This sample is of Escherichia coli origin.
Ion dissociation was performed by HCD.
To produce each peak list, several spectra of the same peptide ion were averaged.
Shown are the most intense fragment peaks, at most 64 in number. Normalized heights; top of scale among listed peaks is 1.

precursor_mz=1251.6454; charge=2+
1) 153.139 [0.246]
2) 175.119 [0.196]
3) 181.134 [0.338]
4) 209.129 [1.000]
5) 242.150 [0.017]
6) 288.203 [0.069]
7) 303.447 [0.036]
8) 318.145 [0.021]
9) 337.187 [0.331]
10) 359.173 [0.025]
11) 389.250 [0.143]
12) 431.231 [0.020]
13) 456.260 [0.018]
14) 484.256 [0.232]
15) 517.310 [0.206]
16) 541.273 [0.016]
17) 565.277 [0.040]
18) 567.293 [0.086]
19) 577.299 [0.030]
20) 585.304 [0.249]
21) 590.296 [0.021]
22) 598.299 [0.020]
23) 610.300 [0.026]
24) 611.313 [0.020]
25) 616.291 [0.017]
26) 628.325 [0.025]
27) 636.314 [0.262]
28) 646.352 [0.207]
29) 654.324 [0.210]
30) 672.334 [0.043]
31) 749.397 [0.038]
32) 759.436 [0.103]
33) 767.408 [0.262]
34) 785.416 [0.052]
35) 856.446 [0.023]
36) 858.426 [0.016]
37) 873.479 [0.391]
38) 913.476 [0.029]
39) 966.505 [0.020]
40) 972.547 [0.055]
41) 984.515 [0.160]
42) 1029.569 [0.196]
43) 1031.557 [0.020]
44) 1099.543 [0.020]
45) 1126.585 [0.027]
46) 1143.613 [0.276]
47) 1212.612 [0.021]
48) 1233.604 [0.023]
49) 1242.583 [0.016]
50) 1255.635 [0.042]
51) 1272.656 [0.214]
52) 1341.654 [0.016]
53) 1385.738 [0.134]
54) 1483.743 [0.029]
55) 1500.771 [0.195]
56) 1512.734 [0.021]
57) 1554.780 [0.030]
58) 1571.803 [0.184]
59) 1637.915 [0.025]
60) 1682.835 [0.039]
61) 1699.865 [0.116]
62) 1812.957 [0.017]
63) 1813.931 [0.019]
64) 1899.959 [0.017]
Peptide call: LAQFT[Acetyl]SLQADLENGVNLEQTIR (99%)
Formula: C108H176N30O38 | Calculated mass: 2501.2762 Da | Explained intensity: 50% | Cleavages seen: 16 of 21 | Residues whose order the peaks leave open: L1-S6
Annotation: 175.119 = y1, 288.203 = y2, 389.250 = y3, 517.310 = y4, 646.352 = y5, 759.436 = y6, 873.479 = y7, 972.547 = y8, 1029.569 = y9, 1143.613 = y10, 1272.656 = y11, 1385.738 = y12, 1500.771 = y13, 1571.803 = y14, 1699.865 = y15, 1812.957 = y16, 856.446 = y7-NH3, 1126.585 = y10-NH3, 1255.635 = y11-NH3, 1483.743 = y13-NH3, 1554.780 = y14-NH3, 1682.835 = y15-NH3, 585.304 = b5-H2O, 672.334 = b6-H2O, 785.416 = b7-H2O, 913.476 = b8-H2O, 984.515 = b9-H2O, 1099.543 = b10-H2O, 1512.734 = b14-H2O, 242.150 = int(LQ), 1813.931 = y16 iso1